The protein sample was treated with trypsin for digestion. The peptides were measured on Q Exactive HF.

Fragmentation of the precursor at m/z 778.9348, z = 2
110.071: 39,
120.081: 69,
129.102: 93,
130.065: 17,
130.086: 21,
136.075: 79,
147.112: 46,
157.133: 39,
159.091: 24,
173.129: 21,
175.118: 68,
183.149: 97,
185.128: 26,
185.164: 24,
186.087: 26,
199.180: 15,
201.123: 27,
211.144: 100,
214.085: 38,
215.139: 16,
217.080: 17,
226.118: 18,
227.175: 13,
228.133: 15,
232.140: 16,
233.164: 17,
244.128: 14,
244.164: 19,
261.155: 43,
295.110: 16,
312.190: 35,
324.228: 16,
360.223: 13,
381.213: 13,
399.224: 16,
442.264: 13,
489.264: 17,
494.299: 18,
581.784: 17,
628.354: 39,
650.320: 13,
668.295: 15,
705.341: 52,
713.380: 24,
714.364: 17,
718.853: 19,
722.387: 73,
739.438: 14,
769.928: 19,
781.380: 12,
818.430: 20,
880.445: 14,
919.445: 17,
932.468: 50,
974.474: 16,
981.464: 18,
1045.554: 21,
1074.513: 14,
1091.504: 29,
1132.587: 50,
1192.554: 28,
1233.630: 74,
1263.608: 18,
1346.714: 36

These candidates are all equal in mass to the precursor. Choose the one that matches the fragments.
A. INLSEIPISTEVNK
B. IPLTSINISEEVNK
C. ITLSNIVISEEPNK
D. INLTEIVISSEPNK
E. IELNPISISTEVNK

B, that is, IPLTSINISEEVNK.

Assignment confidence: 0.90
Annotation: 211.14 is b2, 183.15 is a2, 129.10 is y1-H2O, 1233.63 is y11, 722.39 is y13^2+, 705.34 is y6, 1132.59 is y10, 932.47 is y8, 147.11 is y1, 261.16 is y2, 1346.71 is y12, 312.19 is internal PLT, 201.12 is internal SI, 713.38 is y13-H2O^2+, 173.13 is internal SI-CO, 130.09 is y1-NH3, 1045.55 is y9, 818.43 is y7, 769.93 is precursor-H2O^2+, 494.30 is b5-H2O, 489.26 is y4, 217.08 is internal SE, 215.14 is internal LT, 324.23 is b3, 399.22 is internal PLTS, 228.13 is internal IN, 739.44 is b7, 244.13 is y2-NH3, 360.22 is y3